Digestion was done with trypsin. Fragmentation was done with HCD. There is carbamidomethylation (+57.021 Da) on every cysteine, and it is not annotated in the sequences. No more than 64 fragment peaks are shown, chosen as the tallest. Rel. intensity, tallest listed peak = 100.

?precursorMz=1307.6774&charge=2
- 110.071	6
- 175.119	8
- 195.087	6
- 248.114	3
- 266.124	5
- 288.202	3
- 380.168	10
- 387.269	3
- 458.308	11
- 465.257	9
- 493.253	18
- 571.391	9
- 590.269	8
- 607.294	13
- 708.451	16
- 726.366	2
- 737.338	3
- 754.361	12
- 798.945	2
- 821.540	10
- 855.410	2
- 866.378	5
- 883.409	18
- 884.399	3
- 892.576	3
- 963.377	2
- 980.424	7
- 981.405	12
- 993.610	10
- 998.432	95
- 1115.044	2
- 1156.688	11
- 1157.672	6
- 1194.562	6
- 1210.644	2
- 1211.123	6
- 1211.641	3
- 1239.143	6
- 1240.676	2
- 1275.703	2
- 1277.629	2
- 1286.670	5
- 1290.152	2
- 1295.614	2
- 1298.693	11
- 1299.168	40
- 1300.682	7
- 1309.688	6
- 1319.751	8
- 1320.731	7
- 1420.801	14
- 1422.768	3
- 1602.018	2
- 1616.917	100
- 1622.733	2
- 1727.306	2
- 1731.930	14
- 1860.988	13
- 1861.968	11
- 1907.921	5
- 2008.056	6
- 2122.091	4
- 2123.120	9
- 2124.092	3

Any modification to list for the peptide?
None to report.

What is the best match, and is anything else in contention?
HGANLNFEDPVTYYTALHIAVLR
Confidence: firm

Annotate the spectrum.
175.12 is y1 | 288.20 is y2 | 387.27 is y3 | 458.31 is y4 | 571.39 is y5 | 708.45 is y6 | 821.54 is y7 | 892.58 is y8 | 993.61 is y9 | 1156.69 is y10 | 1319.75 is y11 | 1420.80 is y12 | 1616.92 is y14 | 1731.93 is y15 | 1860.99 is y16 | 2008.06 is y17 | 2122.09 is y18 | 1210.64 is y21^2+ | 1239.14 is y22^2+ | 195.09 is b2 | 266.12 is b3 | 380.17 is b4 | 493.25 is b5 | 607.29 is b6 | 754.36 is b7 | 883.41 is b8 | 998.43 is b9 | 1194.56 is b11 | 1295.61 is b12 | 248.11 is b3-H2O | 590.27 is b6-NH3 | 737.34 is b7-NH3 | 866.38 is b8-NH3 | 980.42 is b9-H2O | 981.41 is b9-NH3 | 465.26 is a5 | 726.37 is a7 | 855.41 is a8 | 1298.69 is p-H2O^2+ | 1299.17 is p-NH3^2+ | 110.07 is Imm-H